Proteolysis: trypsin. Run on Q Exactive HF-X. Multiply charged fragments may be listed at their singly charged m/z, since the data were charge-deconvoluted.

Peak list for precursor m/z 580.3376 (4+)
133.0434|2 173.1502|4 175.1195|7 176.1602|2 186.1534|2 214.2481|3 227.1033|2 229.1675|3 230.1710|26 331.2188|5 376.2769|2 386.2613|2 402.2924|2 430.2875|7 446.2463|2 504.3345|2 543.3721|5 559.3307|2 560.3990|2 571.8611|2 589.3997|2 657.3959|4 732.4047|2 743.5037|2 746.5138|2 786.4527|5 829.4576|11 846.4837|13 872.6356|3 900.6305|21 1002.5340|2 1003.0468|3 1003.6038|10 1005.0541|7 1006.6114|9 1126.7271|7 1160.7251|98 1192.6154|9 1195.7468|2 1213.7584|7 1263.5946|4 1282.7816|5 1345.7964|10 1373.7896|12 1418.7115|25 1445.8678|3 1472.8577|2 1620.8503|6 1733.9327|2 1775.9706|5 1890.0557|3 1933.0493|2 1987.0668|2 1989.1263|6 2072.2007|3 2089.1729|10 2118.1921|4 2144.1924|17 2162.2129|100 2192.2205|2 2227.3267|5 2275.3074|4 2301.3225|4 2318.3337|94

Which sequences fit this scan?
[+229.1629]-TVIK[+229.1629]PESC[+57.0215]VPC[+57.0215]GK[+229.1629]R - firm, 99%

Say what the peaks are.
133.0434 (imm(C(cam))), 175.1195 (y1), 230.1710 (cleaved tag), 331.2188 (b1), 402.2924 (a2), 430.2875 (b2), 543.3721 (b3), 589.3997 (y3), 732.4047 (y4-17), 829.4576 (y5-17), 846.4837 (y5), 872.6356 (a4), 900.6305 (b4), 1126.7271 (b6), 1192.6154 (y8), 1195.7468 (b7-18), 1213.7584 (b7), 1345.7964 (a8), 1373.7896 (b8), 1418.7115 (y10), 1472.8577 (b9), 1775.9706 (y11), 2318.3337 (p)

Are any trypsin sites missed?
Missed sites: 1, after K13.

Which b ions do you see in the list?
b1, b2, b3, b4, b6, b7, b8 and b9.

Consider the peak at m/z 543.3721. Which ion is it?
The peak at m/z 543.3721 is b3: the first 3 residues (TVI), charge 1+.